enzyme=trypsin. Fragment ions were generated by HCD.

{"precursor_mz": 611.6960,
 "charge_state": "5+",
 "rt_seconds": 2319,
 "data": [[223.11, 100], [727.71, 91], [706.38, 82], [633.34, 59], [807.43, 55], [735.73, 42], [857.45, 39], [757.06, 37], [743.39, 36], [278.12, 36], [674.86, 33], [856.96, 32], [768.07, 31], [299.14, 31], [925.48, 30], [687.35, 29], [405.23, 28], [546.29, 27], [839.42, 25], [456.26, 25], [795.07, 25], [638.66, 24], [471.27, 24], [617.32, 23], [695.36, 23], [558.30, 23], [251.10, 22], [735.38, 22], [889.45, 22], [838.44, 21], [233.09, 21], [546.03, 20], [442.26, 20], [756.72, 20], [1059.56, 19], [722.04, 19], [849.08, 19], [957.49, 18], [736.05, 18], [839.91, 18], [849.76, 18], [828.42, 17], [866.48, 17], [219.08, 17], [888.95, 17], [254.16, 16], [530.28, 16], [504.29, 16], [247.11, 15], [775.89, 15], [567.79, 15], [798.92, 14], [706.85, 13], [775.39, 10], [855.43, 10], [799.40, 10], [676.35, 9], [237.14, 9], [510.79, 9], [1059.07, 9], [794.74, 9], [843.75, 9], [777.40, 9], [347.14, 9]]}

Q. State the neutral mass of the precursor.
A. With 1.00728 as the proton mass, (m/z − 1.00728) × 5 = 3053.444 Da.

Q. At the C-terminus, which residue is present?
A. Arginine, symbol R.

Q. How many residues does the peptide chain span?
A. Peptide length = 28 residues.

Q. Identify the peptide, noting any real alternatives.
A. AGMSYYNSPGLHVQHM(ox)GTSHGITRPSPR - secure, 99%

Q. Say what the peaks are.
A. 254.16 = y2-H2O, 347.14 = b4, 405.23 = internal-PGLH, 442.26 = y8++, 456.26 = y4, 510.79 = y9++, 633.34 = y12++, 638.66 = y17+++, 674.86 = y13-CH4SO++, 676.35 = y18+++, 695.36 = y19+++, 706.85 = y13++, 727.71 = y20+++, 743.39 = y14-CH4SO++, 756.72 = y21+++, 757.06 = y21+++ 13C, 775.39 = y14++, 775.89 = y14++ 13C, 794.74 = y22+++, 795.07 = y22+++ 13C, 839.42 = y15++, 849.08 = y23+++, 856.96 = y16-CH4SO++, 857.45 = y16-CH4SO++ 13C, 866.48 = y8-NH3, 888.95 = y16++, 889.45 = y16++ 13C, 925.48 = y17-CH4SO++, 957.49 = y17++

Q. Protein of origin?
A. Coiled-coil domain-containing protein 6 (CCDC6, Q16204), residues 388 to 415.